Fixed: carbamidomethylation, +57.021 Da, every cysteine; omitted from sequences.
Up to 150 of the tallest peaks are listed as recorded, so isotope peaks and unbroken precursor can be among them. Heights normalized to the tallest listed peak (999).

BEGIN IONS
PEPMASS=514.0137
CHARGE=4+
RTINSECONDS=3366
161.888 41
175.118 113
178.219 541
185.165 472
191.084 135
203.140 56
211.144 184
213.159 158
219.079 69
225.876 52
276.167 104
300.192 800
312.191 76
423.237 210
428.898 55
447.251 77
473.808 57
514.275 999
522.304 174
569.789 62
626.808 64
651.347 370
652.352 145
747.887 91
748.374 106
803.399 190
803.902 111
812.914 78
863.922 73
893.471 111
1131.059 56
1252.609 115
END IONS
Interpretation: VISMQK[+114.0429]GGNMK[+114.0429]EVFTR
Assignment confidence: fairly confident, 90%
Modified residues: a diglycine remnant of ubiquitin on K6 and a diglycine remnant of ubiquitin on K11; Theoretical neutral mass: 2052.0245 Da; Error: +0.6 ppm; Bond coverage: 11 of 15; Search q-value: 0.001; Protein: Creatine kinase B-type (CKB, P12277); Position in protein: 237-252; Order not shown by the fragments: V1-I2, M4-Q5, N9-M10
Peak labels:
175.118 y1
185.165 a2
191.084 internal SM-CO
213.159 b2
219.079 internal SM
276.167 y2
300.192 b3
423.237 y3
447.251 y6^2+
522.304 y4
569.789 y8^2+
626.808 y10^2+
651.347 y5
652.352 y5 isotope
747.887 y11^2+
803.399 y12-NH3^2+
803.902 y12-NH3^2+ isotope
1252.609 y10

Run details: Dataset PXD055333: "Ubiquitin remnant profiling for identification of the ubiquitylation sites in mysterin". The sample analysed here came from Homo sapiens. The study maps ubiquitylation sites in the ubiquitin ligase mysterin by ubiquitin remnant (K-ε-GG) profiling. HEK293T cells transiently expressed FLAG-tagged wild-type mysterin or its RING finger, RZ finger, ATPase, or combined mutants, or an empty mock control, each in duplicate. Enzymatic digestion was performed using trypsin. The instrument was Orbitrap Fusion Lumos, and the fragmentation method was HCD.